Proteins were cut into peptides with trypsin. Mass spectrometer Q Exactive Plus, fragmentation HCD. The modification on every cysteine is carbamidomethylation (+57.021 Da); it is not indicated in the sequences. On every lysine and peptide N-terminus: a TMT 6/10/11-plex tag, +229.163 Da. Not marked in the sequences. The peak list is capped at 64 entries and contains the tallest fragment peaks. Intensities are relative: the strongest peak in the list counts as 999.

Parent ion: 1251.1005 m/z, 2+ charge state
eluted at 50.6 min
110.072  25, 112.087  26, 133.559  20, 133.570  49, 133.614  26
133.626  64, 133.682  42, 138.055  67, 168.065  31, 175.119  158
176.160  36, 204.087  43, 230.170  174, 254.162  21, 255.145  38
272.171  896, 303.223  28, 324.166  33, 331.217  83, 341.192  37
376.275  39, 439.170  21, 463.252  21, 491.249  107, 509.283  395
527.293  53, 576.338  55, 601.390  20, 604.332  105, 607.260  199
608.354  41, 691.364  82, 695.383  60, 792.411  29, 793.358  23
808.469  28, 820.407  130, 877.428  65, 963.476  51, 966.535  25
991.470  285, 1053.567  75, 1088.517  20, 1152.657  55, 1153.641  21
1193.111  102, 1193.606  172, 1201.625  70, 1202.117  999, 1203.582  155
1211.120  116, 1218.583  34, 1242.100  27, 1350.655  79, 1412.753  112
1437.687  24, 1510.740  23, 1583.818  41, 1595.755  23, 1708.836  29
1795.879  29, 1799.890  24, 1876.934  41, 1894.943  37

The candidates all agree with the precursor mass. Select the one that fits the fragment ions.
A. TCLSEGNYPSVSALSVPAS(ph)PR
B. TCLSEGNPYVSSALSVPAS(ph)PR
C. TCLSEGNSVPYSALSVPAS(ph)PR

TCLSEGNPYVSSALSVPAS(ph)PR, option B. Matches (b and y ions) = 18 for A, 20 for B and 18 for C.

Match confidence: secure
Peak assignments:
ion	m/z
Imm-R-NH3	112.087
y1	175.119
intact tag	230.170
y2-H2O	254.162
y2-NH3	255.145
y2	272.171
a1	303.223
b1	331.217
y3-H3PO4	341.192
y3	439.170
a2	463.252
b2	491.249
y5-H3PO4	509.283
y11-H3PO4++	527.293
a3	576.338
b3	604.332
y5	607.260
y6-H3PO4	608.354
b4	691.364
y7-H3PO4	695.383
y16-H3PO4++	792.411
y7	793.358
y8-H3PO4	808.469
b5	820.407
b6	877.428
a7	963.476
y10-H3PO4	966.535
b7	991.470
y11-H3PO4	1053.567
b8	1088.517
p-H3PO4++	1202.117
p-H2O++	1242.100
b10	1350.655
y14-H3PO4	1412.753
b11	1437.687
y14	1510.740
y16-H3PO4	1583.818
b13	1595.755
b14	1708.836
b15	1795.879
y18-H3PO4	1799.890
b16-H2O	1876.934
b16	1894.943